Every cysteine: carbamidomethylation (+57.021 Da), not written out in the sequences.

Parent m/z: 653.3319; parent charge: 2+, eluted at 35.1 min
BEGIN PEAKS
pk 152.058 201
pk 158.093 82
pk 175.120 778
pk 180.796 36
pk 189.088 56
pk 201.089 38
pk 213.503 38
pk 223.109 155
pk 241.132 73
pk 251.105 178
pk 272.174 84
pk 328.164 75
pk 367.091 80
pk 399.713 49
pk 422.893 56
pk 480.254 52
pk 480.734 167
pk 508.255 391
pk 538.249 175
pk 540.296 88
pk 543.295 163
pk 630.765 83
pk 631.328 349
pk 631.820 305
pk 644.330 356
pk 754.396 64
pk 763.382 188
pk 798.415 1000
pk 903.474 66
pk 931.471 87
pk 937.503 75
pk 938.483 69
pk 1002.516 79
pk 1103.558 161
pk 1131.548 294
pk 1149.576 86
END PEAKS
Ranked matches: {"YSTRPGTPAAER": "99%"}
Error: +1.5 ppm
Intensity explained: 67%
Backbone bonds with an ion: 7 of 11
Protein: tRNA-2-methylthio-N(6)-dimethylallyladenosine synthase (miaB, Q5LLM0)
Protein positions: 339-350
Species: Ruegeria pomeroyi
Observed mass: 1304.649 Da
Residues the ladder does not order: Y1-S2, T3-R4, P5-G6, P8-A9
Fragment assignments: 158.093 [y1-NH3]; 175.120 [y1]; 189.088 [int ST]; 201.089 [int AE]; 223.109 [a2]; 251.105 [b2]; 399.713 [y8++]; 508.255 [b4]; 543.295 [y5]; 644.330 [y6]; 763.382 [b7]; 798.415 [y8]; 903.474 [a9]; 931.471 [b9]; 937.503 [y9-NH3]; 1002.516 [b10]; 1103.558 [a11]; 1131.548 [b11]

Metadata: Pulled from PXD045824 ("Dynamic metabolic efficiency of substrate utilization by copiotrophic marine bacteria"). Species in the dataset: Alteromonas macleodii and Ruegeria pomeroyi DSS-3. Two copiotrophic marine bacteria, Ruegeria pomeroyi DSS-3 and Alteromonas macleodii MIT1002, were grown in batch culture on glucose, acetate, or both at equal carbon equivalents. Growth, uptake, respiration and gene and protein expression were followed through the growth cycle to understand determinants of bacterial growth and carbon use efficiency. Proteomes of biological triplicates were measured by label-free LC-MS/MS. The peptides result from digestion with trypsin. The experiment used Orbitrap Fusion as its mass spectrometer.